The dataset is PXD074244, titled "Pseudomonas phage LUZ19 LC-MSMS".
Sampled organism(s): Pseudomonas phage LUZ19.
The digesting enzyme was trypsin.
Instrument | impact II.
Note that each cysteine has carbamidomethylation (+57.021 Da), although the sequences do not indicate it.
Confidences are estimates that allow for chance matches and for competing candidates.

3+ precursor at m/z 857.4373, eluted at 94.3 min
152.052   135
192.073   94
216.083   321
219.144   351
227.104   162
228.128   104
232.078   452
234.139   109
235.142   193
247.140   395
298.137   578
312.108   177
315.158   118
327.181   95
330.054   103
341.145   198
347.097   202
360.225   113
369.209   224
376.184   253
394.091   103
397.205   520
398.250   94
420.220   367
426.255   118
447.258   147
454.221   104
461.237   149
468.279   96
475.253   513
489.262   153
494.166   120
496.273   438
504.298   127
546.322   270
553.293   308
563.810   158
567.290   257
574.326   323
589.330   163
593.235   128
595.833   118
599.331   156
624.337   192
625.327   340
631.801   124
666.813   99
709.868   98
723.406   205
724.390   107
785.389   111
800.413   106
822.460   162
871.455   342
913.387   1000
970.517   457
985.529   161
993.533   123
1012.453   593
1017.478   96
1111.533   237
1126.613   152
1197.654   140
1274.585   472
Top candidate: VFLDVPEAVVGAVYVVGCEFWSK
Match confidence: confident, 99%
Chemical formula: C122H180N26O33S | Explained intensity: 54% | Backbone bonds with an ion: 15 of 22 | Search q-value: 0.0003 | Residues the ladder does not order: V1-F2, P6-E7, V10-G11, G17-E19, W21-K23
Peak identities:
152.052   135 ?
192.073   94 ?
216.083   321 ?
219.144   351 ?
227.104   162 ?
228.128   104 ?
232.078   452 ?
234.139   109 ?
235.142   193 ?
247.140   395 b2
298.137   578 int PEA
312.108   177 ?
315.158   118 ?
327.181   95 ?
330.054   103 ?
341.145   198 ?
347.097   202 ?
360.225   113 b3
369.209   224 ?
376.184   253 int FLD
394.091   103 ?
397.205   520 int VPEA
398.250   94 ?
420.220   367 y3
426.255   118 ?
447.258   147 a4
454.221   104 ?
461.237   149 ?
468.279   96 ?
475.253   513 b4
489.262   153 ?
494.166   120 int GCEF
496.273   438 int PEAVV
504.298   127 ?
546.322   270 ?
553.293   308 int PEAVVG
563.810   158 ?
567.290   257 y4
574.326   323 b5
589.330   163 ?
593.235   128 ?
595.833   118 ?
599.331   156 ?
624.337   192 ?
625.327   340 ?
631.801   124 ?
666.813   99 ?
709.868   98 ?
723.406   205 ?
724.390   107 ?
785.389   111 ?
800.413   106 b7
822.460   162 ?
871.455   342 b8
913.387   1000 y7
970.517   457 b9
985.529   161 ?
993.533   123 ?
1012.453   593 y8
1017.478   96 ?
1111.533   237 y9
1126.613   152 b11
1197.654   140 b12
1274.585   472 y10